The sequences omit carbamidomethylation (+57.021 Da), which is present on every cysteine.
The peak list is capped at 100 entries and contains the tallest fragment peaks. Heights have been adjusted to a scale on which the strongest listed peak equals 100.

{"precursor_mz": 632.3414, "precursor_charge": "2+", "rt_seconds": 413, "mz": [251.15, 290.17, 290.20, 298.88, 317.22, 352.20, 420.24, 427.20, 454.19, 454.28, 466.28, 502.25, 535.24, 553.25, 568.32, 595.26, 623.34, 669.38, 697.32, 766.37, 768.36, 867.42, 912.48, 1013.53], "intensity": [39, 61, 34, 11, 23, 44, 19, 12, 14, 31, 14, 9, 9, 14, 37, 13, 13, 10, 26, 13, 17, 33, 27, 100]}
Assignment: HITGGVMGGHAVK - 90%
Chemical formula: C54H90N18O15S | Theoretical neutral mass: 1262.6554 Da | Matched intensity: 50% | Bond coverage: 5 of 12 | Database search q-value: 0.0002
Explained peaks:
317.22 → y3
454.28 → y4
568.32 → y6
912.48 → y10
1013.53 → y11
251.15 → b2
352.20 → b3
623.34 → parent-H2O 2+

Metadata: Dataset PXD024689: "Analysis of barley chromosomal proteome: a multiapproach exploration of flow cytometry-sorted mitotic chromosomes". The material is from Hordeum vulgare. The sample: strain: Morex. Peptides were produced with trypsin as the protease. For these measurements the instrument was maXis.